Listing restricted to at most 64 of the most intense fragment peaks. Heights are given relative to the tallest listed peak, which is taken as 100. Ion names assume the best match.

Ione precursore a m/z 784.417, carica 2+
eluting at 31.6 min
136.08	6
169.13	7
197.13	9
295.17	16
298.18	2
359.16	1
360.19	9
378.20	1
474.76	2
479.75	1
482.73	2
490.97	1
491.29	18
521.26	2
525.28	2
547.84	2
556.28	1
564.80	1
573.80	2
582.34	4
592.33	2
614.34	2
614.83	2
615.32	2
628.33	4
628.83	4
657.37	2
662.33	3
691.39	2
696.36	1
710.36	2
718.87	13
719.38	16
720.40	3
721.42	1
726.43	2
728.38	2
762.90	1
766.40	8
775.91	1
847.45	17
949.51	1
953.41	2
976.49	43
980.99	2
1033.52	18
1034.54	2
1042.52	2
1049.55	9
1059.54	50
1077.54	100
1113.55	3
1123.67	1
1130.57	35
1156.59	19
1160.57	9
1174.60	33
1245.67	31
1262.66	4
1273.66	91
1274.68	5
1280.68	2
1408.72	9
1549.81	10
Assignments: y(2) +YL 295.17, y(4) +PV 491.29, y(5) +T 592.33, b(5) 582.34, b(7) +HQ 847.45, b(8) +E 976.49, b(9) +T 1077.54, b(10) +P 1174.60, b(11) +V 1273.66, b(12)^2 +Y 718.87, b(8)-18^2 479.75, b(9)-18 1059.54, b(10)-18 1156.59, b(11)-18^2 628.33, b(11)-17^2 628.83, a(9) 1049.55, a(11) 1245.67, p-17^2 775.91, int(PV-28) 169.13, int(PV) 197.13, int(TPV) 298.18, int(QET) 359.16, int(PVY) 360.19, imm Y 136.08
ID: IPRSQHQETPVYL [confident, 99%]
PTMs: none; Molecular formula: C70H110N20O21; Theoretical neutral mass: 1566.8154 Da; Bond coverage: 7 of 12; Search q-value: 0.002; Source protein: Ectonucleoside triphosphate diphosphohydrolase 1 (ENTPD1, P49961); Protein positions: 116-128; Organism: Homo sapiens; Measured neutral mass: 1566.819 Da; Residues the ladder does not order: I1-Q5, H6-Q7

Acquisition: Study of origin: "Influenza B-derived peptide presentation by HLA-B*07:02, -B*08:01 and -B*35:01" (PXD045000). organism=Homo sapiens. Conditions of this sample: strain: C1R.B*07:02; material: B-lymphoblastoid cells; genotype: transfected with HLA-B*07:02; treatment: uninfected; extract: HLA class I peptides immunopurified with W6/32 antibody; fraction: pool 7. These are peptides measured without any protease digest. Acquisition instrument: Q Exactive.